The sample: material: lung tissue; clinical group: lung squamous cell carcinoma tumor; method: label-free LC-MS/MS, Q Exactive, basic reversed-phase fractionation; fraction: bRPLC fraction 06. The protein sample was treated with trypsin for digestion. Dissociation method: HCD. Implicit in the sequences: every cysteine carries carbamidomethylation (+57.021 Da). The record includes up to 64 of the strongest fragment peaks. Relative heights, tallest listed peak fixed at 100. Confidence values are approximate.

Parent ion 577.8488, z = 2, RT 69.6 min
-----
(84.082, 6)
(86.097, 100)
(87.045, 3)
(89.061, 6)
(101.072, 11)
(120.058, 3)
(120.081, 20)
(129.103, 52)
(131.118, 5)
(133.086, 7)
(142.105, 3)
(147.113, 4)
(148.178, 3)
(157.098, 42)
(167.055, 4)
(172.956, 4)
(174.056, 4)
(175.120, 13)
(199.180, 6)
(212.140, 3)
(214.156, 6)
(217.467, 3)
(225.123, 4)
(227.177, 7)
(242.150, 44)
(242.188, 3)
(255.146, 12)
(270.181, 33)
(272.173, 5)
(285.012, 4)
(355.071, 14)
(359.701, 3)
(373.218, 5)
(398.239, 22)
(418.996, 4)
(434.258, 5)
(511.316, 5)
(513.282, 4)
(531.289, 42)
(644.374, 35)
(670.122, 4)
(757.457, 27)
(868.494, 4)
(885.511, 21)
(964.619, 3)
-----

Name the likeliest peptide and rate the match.
[+43.0058]-IIQLLGTTPR
Assignment confidence: confident
Lower-ranked matches: none found

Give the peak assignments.
imm(L/I) 86.097; imm(Q) 101.072; a1 129.103; b1 157.098; y1 175.120; internal LL-CO 199.180; internal IQ-CO 214.156; internal LL 227.177; internal IQ 242.150; a2 242.188; y2-NH3 255.146; b2 270.181; y2 272.173; y3 373.218; b3 398.239; y8-H2O++ 434.258; b4 511.316; y5-H2O 513.282; y5 531.289; y6 644.374; y7 757.457; y8-NH3 868.494; y8 885.511

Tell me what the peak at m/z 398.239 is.
The ion observed at m/z 398.239 is b3. It represents the first 3 residues (IIQ), charge 1+.